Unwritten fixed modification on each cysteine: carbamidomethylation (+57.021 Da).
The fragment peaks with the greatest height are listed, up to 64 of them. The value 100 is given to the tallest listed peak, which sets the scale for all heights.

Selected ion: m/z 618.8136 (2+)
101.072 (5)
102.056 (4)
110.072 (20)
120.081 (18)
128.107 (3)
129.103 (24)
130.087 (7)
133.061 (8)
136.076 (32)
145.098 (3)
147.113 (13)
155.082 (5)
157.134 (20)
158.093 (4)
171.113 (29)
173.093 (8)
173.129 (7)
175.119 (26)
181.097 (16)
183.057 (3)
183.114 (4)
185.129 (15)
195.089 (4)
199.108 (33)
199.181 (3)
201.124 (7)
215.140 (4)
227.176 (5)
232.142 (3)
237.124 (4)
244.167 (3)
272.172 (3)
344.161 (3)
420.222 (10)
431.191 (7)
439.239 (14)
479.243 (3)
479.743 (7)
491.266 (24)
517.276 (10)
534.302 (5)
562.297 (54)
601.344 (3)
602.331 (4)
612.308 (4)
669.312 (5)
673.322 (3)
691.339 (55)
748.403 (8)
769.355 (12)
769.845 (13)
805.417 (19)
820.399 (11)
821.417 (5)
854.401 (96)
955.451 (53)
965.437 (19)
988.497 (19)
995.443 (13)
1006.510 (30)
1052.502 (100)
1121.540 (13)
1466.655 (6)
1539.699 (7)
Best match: LAPTYEAASTGR [almost certain]
Molecular formula: C53H85N15O19 | Explained intensity: 57% | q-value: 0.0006 | From protein: Carnitine O-acetyltransferase, mitochondrial (Tb03.28C22.510, Q57WC6) | Protein positions: 428-439 | Protein's organism: Trypanosoma brucei | Order not shown by the fragments: L1-A2, S9-T10
Peak assignments: imm(E) (102.056), imm(Y) (136.076), a2 (157.134), y1-NH3 (158.093), int(PT-CO) (171.113), y1 (175.119), int(PT-H2O) (181.097), b2 (185.129), int(PT) (199.108), y2 (232.142), y4 (420.222), y6 (562.297), y7-H2O (673.322), y7 (691.339), y8 (854.401), y9 (955.451), y10 (1052.502)

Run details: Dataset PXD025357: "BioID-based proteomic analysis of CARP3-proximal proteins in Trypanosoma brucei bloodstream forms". The analysed material came from Trypanosoma brucei. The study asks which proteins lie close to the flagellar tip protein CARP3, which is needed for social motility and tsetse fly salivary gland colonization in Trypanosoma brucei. The sample: material: cells; time: bloodstream form. Proteins were digested with trypsin. The peptides were measured on Q Exactive. Fragment m/z values are singly charged equivalents where a charge could be assigned, and as recorded otherwise.